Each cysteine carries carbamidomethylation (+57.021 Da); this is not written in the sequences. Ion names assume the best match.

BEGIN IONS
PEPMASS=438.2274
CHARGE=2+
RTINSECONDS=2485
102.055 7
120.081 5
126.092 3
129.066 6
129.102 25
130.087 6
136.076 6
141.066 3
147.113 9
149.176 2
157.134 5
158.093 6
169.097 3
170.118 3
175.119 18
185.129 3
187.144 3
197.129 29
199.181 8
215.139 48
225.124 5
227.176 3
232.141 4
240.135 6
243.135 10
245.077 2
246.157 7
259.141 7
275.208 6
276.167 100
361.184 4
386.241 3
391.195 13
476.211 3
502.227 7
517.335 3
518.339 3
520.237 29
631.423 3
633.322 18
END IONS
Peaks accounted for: y1 (175.12); y2 (276.17); y3 (391.20); y4 (520.24); y5 (633.32); b2 (243.14); y1-NH3 (158.09); y2-NH3 (259.14); y4-H2O (502.23); b2-H2O (225.12); a1 (102.06); a2 (215.14); int. LI-CO (199.18); int. LI (227.18); int. ED (245.08)
Peptide: ELIEDTR
Assignment confidence: 99%
Next best: none
Modifications: none | Chemical formula: C36H62N10O15 | Calculated mass: 874.4396 Da | Error: +0.7 ppm | Share of listed intensity explained: 65% | Bonds covered: 5 of 6 | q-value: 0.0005 | Protein match: Na/Pi-cotransporter II-like protein (HMPREF0397_2110, D5RFX5) | Residues: 406-412 | Organism: Fusobacterium nucleatum | Neutral mass: 874.440 Da | Order not shown by the fragments: E1-L2

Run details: This one is from Fusobacterium nucleatum subsp. nucleatum ATCC 23726. The sample: strain: ATCC 23726; material: cells; genome: NZ_CP028109.1. Protein digestion was performed with trypsin. The spectra come from Orbitrap Fusion, and fragmentation was by HCD.